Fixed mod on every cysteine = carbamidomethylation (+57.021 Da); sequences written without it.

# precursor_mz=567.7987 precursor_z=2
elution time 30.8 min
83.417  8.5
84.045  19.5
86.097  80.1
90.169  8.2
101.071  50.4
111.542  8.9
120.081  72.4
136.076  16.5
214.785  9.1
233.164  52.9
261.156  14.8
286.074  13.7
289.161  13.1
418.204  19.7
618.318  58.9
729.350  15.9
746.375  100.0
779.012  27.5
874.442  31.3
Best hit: LFQQSIENR [99%]
Chemical formula: C49H79N15O16 | Calculated monoisotopic mass: 1133.5829 Da | Error: -0.1 ppm | Matched intensity: 85% | Bonds covered: 5 of 8 | Observed mass: 1133.583 Da | Order not shown by the fragments: L1-F2, S5-I6, N8-R9
Marked peaks: [(84.05, "Imm-E-H2O"), (86.10, "Imm-L/I"), (101.07, "Imm-Q"), (120.08, "Imm-F"), (233.16, "a2"), (261.16, "b2"), (289.16, "y2"), (418.20, "y3"), (618.32, "y5"), (729.35, "y6-NH3"), (746.38, "y6"), (874.44, "y7")]

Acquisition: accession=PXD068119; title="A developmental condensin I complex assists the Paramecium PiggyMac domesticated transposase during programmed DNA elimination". The analysed material came from Paramecium tetraurelia. The study asks how the Paramecium PiggyMac (Pgm) domesticated transposase and its PgmL partners are targeted during programmed DNA elimination. Proximity labelling proteomes of Pgm and PgmL4a revealed condensin I subunits, and immunoprecipitations of a developmental condensin tested its physical links to the cleavage machinery. The sample was digested using trypsin. Instrument: timsTOF Pro 2.